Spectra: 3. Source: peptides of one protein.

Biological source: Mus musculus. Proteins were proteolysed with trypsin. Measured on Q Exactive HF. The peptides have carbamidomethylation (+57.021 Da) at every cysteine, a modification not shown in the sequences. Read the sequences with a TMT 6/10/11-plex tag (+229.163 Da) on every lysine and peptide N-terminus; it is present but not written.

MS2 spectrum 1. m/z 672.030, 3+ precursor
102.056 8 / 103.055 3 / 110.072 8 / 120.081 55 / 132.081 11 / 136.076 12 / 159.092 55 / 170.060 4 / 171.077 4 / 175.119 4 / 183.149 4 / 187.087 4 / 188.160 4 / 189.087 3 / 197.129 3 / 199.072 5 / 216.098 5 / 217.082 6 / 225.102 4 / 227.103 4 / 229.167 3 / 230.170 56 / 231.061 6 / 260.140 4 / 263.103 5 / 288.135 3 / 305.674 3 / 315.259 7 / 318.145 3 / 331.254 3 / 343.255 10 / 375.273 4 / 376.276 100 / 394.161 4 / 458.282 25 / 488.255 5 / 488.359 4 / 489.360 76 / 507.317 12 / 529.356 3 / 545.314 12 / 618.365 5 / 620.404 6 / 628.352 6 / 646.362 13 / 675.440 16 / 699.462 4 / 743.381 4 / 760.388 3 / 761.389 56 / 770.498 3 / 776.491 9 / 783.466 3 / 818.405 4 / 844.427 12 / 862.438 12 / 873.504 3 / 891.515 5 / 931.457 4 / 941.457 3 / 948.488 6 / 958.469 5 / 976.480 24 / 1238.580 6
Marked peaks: 376.276 y1 | 489.360 y2 | 675.440 y3 | 776.491 y4 | 891.515 y5 | 343.255 b1 | 458.282 b2 | 545.314 b3 | 646.362 b4 | 761.389 b5 | 862.438 b6 | 976.480 b7 | 1238.580 b9 | 873.504 y5-H2O | 628.352 b4-H2O | 743.381 b5-H2O | 844.427 b6-H2O | 958.469 b7-H2O | 315.259 a1 | 618.365 a4 | 948.488 a7 | 171.077 int ST-H2O | 189.087 int ST | 199.072 int TD-H2O | 216.098 int TN | 217.082 int TD | 260.140 int TW-CO | 263.103 int FD | 288.135 int TW | 120.081 imm. F | 159.092 imm. W | 230.170 intact tag
Peptide call: LDSTDTNFDTWIK [very likely]

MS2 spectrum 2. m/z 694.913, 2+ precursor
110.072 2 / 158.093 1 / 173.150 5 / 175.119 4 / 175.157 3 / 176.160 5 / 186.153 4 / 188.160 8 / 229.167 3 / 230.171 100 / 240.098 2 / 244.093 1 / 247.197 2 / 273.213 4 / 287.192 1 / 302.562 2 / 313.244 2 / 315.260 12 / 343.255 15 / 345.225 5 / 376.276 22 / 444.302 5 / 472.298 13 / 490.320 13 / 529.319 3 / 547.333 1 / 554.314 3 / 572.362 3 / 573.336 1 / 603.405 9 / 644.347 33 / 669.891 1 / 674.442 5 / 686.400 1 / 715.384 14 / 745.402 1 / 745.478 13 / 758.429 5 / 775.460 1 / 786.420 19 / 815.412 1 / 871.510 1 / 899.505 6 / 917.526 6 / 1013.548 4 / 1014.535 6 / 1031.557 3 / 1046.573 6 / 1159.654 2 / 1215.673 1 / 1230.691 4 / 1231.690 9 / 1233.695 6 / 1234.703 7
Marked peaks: 376.276 y1 | 490.320 y2 | 603.405 y3 | 674.442 y4 | 745.478 y5 | 917.526 y7 | 1046.573 y8 | 343.255 b1 | 472.298 b2 | 529.319 b3 | 644.347 b4 | 715.384 b5 | 786.420 b6 | 899.505 b7 | 1013.548 b8 | 315.260 a1 | 444.302 a2 | 758.429 a6 | 871.510 a7 | 686.400 precursor-NH3^2+ | 244.093 int GDA | 230.171 intact tag
Peptide call: LEGDAALNK [near certain]

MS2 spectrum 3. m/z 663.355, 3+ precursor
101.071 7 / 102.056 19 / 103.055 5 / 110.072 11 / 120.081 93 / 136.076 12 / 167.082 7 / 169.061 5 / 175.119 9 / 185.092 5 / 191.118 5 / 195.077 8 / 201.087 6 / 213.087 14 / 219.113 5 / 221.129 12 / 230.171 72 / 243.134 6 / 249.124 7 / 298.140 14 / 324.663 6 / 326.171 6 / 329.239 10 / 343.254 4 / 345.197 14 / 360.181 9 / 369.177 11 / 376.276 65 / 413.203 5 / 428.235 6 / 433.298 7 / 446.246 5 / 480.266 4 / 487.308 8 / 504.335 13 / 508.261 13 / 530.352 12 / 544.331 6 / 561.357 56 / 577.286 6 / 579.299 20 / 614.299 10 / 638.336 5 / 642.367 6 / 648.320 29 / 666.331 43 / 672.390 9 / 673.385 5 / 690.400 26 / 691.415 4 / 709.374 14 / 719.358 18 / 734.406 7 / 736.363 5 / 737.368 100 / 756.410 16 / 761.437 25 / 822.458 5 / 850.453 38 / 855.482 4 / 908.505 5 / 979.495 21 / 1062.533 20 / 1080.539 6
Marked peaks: 376.276 y1 | 504.335 y2 | 561.357 y3 | 690.400 y4 | 761.437 y5 | 908.505 y6 | 345.197 b1 | 508.261 b2 | 579.299 b3 | 666.331 b4 | 737.368 b5 | 850.453 b6 | 979.495 b7 | 1080.539 b8 | 487.308 y2-NH3 | 544.331 y3-NH3 | 672.390 y4-H2O | 446.246 y6-NH3^2+ | 648.320 b4-H2O | 719.358 b5-H2O | 1062.533 b8-H2O | 480.266 a2 | 638.336 a4 | 709.374 a5 | 822.458 a6 | 191.118 int FA-CO | 201.087 int AE | 219.113 int FA | 221.129 int TF-CO | 243.134 int LE | 249.124 int TF | 101.071 imm. Q | 102.056 imm. E | 120.081 imm. F | 136.076 imm. Y | 230.171 intact tag
Peptide call: DYASALETFAEGQK [near certain]

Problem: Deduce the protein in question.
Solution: Protein SGT1 homolog (Sugt1, Q9CX34).

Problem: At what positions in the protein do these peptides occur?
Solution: DYASALETFAEGQK (94-107), LDSTDTNFDTWIK (108-120), LEGDAALNK (274-282).

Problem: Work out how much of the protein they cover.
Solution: Residues covered: 36; residues in the protein: 336; coverage: 11%.